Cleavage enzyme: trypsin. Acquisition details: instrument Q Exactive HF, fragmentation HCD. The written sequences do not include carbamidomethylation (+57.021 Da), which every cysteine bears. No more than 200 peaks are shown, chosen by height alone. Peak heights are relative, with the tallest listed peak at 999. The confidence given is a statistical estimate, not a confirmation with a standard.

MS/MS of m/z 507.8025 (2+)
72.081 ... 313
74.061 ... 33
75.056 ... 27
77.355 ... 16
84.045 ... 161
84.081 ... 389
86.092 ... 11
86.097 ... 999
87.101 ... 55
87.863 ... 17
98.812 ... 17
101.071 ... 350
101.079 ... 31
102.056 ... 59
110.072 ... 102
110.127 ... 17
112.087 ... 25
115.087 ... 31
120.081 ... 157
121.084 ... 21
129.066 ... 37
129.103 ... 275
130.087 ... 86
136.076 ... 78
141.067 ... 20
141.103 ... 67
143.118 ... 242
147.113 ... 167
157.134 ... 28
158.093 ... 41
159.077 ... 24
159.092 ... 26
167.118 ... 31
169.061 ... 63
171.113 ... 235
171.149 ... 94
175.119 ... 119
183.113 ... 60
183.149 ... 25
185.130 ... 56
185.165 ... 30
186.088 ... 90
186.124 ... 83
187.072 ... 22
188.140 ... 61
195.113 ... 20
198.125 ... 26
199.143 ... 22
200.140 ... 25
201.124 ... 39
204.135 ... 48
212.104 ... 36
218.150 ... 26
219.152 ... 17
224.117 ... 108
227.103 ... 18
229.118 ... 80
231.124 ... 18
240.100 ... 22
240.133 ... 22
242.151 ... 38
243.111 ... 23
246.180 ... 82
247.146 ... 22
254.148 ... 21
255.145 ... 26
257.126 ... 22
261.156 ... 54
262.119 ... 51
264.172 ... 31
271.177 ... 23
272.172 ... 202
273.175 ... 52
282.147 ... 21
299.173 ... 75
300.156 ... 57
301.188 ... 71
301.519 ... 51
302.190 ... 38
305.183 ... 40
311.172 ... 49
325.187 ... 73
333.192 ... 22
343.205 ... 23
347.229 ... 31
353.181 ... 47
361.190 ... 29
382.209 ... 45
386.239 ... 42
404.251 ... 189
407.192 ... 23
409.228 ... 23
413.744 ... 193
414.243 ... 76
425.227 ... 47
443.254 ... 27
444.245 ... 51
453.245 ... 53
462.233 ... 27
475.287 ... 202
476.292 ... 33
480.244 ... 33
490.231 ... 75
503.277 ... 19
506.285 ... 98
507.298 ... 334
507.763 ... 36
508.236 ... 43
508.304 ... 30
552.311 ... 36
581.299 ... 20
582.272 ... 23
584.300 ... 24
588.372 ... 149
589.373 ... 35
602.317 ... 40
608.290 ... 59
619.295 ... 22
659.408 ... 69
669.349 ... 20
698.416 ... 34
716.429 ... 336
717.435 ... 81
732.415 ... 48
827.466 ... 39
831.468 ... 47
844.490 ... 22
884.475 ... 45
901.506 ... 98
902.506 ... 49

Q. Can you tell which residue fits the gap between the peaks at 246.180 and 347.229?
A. The two peaks differ by 101.049; this matches threonine (T), residue mass 101.048.

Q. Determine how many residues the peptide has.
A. 11 amino acid residues.

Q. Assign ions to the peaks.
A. y1 +K at 147.113, y2 +V at 246.180, y3 +T at 347.229, y4 +G at 404.251, y5 +A at 475.287, y6 +L at 588.372, y7 +A at 659.408, y8 +G at 716.429, y9 +Q at 844.490, y10 +G at 901.506, b2 +LG at 171.113, b3 +Q at 299.173, y1-H2O at 129.103, y1-NH3 at 130.087, y4-H2O at 386.239, y8-H2O at 698.416, y9-NH3 at 827.466, y9-H2O++ at 413.744, y10-NH3 at 884.475, b3-NH3 at 282.147, a2 at 143.118, a3 at 271.177, int GA at 129.066, int GT-H2O at 141.067, int AL-CO at 157.134, int GQ-CO at 158.093, int GT at 159.077, int TV-H2O at 183.113, int AL at 185.130, int GQ at 186.088, int TV at 201.124, int GAL at 242.151, int GQG at 243.111, int QGA at 257.126, imm V at 72.081, imm T at 74.061, imm Q-NH3 at 84.045, imm K-NH3 at 84.081, imm L/I at 86.097, imm Q at 101.071, imm L/I iso1 at 87.101, y9-H2O++ iso1 at 414.243, y5 iso1 at 476.292, y6 iso1 at 589.373, y8 iso1 at 717.435, y10 iso1 at 902.506

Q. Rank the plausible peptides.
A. LGQGALAGTVK
Probability correct: 99%

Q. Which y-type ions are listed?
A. y1, y2, y3, y4, y5, y6, y7, y8, y9 and y10.

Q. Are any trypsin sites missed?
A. No, none.

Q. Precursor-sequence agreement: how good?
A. The computed m/z is 507.8007; the error is therefore +3.4 ppm.

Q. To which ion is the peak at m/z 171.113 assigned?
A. m/z: 171.113 | Ion: b2 | Description: the first 2 residues (LG), charge 1+